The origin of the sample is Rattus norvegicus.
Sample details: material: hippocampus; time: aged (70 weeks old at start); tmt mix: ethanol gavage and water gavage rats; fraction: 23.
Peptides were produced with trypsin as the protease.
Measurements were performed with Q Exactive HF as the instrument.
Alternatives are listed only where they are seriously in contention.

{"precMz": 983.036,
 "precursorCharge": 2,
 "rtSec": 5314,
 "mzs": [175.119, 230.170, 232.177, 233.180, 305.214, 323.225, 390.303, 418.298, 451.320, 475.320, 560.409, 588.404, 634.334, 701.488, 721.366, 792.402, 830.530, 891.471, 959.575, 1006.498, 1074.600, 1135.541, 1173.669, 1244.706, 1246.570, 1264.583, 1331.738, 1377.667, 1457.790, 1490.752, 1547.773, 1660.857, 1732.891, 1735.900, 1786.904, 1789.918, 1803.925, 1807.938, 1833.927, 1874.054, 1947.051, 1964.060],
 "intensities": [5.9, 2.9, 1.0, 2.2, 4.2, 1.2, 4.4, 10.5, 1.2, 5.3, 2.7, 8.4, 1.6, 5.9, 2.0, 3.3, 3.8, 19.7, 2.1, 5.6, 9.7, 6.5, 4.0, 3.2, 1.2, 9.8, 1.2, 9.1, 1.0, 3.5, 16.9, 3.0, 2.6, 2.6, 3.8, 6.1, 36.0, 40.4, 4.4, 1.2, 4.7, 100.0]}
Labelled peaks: {"175.119": "y1", "634.334": "y5", "721.366": "y6", "792.402": "y7", "891.471": "y8", "1006.498": "y9", "1135.541": "y10", "1264.583": "y11", "1377.667": "y12", "1490.752": "y13", "1547.773": "y14", "418.298": "b1", "475.320": "b2", "588.404": "b3", "701.488": "b4", "830.530": "b5", "959.575": "b6", "1074.600": "b7", "1173.669": "b8", "1244.706": "b9", "1331.738": "b10", "1246.570": "y11-H2O", "390.303": "a1", "560.409": "a3", "305.214": "tag ion"}
Candidates: {"(tmtpro)-LGLIEEDVASSC(cam)VLR": "99%"}
Monoisotopic mass: 1964.0573 Da
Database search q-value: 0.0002
From protein: Serine/arginine repetitive matrix 2 (Srrm2, A0A8I6A2Y2)